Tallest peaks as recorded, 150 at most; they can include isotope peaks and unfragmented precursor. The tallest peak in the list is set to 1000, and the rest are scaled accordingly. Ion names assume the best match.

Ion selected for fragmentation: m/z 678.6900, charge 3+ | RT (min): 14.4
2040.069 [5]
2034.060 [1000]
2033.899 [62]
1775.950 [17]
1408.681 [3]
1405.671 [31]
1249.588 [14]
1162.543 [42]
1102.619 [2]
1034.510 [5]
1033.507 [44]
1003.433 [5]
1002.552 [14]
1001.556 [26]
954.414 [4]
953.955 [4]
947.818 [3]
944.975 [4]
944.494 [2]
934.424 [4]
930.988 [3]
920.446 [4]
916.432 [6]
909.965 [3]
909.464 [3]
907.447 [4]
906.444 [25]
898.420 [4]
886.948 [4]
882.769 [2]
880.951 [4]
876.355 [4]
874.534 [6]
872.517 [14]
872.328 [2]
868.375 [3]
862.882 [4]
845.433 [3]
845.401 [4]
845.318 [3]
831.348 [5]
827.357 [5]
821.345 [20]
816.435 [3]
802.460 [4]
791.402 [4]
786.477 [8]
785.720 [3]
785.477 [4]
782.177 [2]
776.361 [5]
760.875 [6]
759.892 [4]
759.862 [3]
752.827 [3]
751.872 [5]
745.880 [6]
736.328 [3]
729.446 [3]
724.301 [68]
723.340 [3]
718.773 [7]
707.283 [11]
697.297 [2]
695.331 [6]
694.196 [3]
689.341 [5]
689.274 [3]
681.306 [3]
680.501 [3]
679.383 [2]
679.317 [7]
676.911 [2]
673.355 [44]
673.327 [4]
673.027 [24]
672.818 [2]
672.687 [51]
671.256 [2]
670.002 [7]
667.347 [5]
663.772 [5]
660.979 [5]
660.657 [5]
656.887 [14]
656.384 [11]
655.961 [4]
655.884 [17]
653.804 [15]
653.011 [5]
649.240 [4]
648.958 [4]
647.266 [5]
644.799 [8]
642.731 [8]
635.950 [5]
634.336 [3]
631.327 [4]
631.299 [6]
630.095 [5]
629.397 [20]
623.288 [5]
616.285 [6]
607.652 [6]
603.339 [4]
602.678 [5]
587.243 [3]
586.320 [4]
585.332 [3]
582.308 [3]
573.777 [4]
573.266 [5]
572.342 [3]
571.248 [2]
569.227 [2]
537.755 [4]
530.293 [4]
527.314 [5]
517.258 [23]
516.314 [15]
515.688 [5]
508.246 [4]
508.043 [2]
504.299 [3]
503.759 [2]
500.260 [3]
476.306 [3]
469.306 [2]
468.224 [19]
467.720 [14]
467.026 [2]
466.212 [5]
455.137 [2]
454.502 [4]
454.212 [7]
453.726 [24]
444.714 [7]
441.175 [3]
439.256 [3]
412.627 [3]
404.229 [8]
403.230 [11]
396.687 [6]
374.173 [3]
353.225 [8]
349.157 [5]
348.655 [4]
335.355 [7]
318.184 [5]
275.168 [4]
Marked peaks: y3 +GAK at 275.168; y5 +GA at 403.230; y6 +I at 516.314; y7 +L at 629.397; y9 +GV at 785.477; y10 +S at 872.517; y11 +E at 1001.556; y14^2 +PIV at 655.884; y16^2 +RH at 802.460; y18 +GD at 1775.950; b5 at 587.243; b6 +H at 724.301; b7 +P at 821.345; b8 +I at 934.424; b8^2 at 467.720; b9 +V at 1033.507; b9^2 at 517.258; b10 +E at 1162.543; b11 +S at 1249.588; b12^2 +G at 653.804; b13 +V at 1405.671; b14^2 +L at 759.892; b15^2 +I at 816.435; b19^2 at 944.494; b5-H2O at 569.227; b6-NH3 at 707.283; b8-H2O at 916.432; b9-H2O^2 at 508.246; b10-NH3^2 at 573.266; b11-H2O^2 at 616.285; b12-H2O^2 at 644.799; a8 at 906.444; prec-H2O^3 at 672.687; prec at 2034.060; internal-PIVE at 439.256; internal-GDRH at 466.212; y14^2 isotope at 656.384; y14^2 2nd isotope at 656.887; prec-H2O^3 isotope at 673.027; prec-H2O^3 2nd isotope at 673.355; a8 isotope at 907.447; y11 isotope at 1002.552; b9 isotope at 1034.510
Top candidate: EEGDRHPIVESGVLIGAGAK
P(correct): 99%
Molecular formula: C87H144N26O30 | Calculated mass: 2033.0542 Da | Backbone bonds with an ion: 15 of 19 | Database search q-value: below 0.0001 | Protein match: Serine acetyltransferase (Amuc_0527, B2UNZ5) | Protein positions: 214-233 | Residues the ladder does not order: G3-D4, G16-A17, G18-A19

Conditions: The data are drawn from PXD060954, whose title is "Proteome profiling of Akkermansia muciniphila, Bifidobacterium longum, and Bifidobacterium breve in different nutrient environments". Biological source: Akkermansia muciniphila ATCC BAA-835. Conditions of this sample: strain: ATCC BAA-835; treatment: monoculture; medium: BHI base medium; material: cell pellet; time: 24 h. Peptides were produced with trypsin as the protease. Data were collected on timsTOF Pro.